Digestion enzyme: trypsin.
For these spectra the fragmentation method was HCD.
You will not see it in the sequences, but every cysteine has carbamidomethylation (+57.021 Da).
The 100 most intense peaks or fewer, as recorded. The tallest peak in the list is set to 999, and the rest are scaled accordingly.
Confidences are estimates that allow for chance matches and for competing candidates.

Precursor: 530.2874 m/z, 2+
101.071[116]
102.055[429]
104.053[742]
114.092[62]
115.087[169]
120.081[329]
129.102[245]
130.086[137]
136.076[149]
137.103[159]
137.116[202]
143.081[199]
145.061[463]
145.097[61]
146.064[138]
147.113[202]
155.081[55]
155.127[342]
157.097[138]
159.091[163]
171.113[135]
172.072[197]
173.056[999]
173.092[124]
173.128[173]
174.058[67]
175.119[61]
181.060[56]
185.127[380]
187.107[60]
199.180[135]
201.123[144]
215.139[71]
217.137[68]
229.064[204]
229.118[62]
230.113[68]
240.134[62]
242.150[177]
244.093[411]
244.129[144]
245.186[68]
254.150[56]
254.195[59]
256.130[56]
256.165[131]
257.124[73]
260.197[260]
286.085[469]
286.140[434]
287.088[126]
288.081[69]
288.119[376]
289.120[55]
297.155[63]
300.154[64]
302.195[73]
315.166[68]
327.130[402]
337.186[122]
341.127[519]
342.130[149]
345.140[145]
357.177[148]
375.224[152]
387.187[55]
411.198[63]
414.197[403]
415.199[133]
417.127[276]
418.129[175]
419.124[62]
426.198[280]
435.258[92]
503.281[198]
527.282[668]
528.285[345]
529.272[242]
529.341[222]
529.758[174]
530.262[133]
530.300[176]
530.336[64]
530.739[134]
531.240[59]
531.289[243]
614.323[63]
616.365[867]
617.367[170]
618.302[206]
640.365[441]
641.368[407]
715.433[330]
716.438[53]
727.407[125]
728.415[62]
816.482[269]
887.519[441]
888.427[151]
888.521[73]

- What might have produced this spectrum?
  1) (+43.01)-EATVIQDLK (99%)

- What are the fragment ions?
  y1 +K at 147.113, y2 +L at 260.197, y3 +D at 375.224, y4 +Q at 503.281, y5 +I at 616.365, y6 +V at 715.433, y7 +T at 816.482, y8 +A at 887.519, b1 +(+43.01)-E at 173.056, b2 +A at 244.093, b3 +T at 345.140, y1-H2O at 129.102, y1-NH3 at 130.086, y8-H2O 2+ at 435.258, b3-H2O at 327.130, b4-H2O at 426.198, a1 at 145.061, int IQD at 357.177, imm. Q at 101.071, imm. E at 102.055, a1 13C at 146.064, b1 13C at 174.058, y5 13C at 617.367, y6 13C at 716.438, y8 13C at 888.521

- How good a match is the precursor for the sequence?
  Computed m/z 530.2877, giving -0.5 ppm error.

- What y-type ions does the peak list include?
  y1, y2, y3, y4, y5, y6, y7 and y8.

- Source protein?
  Early endosome antigen 1 (EEA1, Q15075), residues 203 to 211.

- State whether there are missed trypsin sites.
  Zero missed sites.